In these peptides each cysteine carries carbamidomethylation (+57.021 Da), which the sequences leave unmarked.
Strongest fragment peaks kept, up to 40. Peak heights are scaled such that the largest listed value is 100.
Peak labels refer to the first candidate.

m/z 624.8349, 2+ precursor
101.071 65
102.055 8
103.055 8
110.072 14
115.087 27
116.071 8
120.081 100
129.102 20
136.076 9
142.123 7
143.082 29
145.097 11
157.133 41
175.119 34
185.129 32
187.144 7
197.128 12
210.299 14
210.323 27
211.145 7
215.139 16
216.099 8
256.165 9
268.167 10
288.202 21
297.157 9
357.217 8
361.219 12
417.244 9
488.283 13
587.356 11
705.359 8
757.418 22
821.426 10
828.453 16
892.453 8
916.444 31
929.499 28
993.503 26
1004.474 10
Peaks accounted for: 175.119 [y1]; 288.202 [y2]; 417.244 [y3]; 488.283 [y4]; 587.356 [y5]; 821.426 [y7]; 892.453 [y8]; 993.503 [y9]; 143.082 [b2]; 256.165 [b3]; 357.217 [b4]; 757.418 [y7-CH4SO]; 828.453 [y8-CH4SO]; 929.499 [y9-CH4SO]; 115.087 [a2]; 102.055 [imm. E]
Interpretation: AAITASM[Oxidation]VAELR
Est. probability: 0.99
Other possibilities: none close
Elemental formula: C52H93N15O18S
Theoretical neutral mass: 1247.6544 Da
Source protein: Elongation factor Ts (tsf, Q0KA17)
Protein positions: 2-13
Species: Cupriavidus necator
Observed mass: 1247.655 Da

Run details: The sample derives from Cupriavidus necator H16. Experimental condition: strain: Re2058/pCB113 (derived from H16); material: promoter pull-down eluate from crude protein extract; medium: mineral salts medium with canola oil and urea; treatment: promoter DNA pull-down. Proteolysis: trypsin. Instrument: Q Exactive HF. These are deconvoluted peaks, so an ion of higher charge, the precursor included, can appear at its 1+ m/z.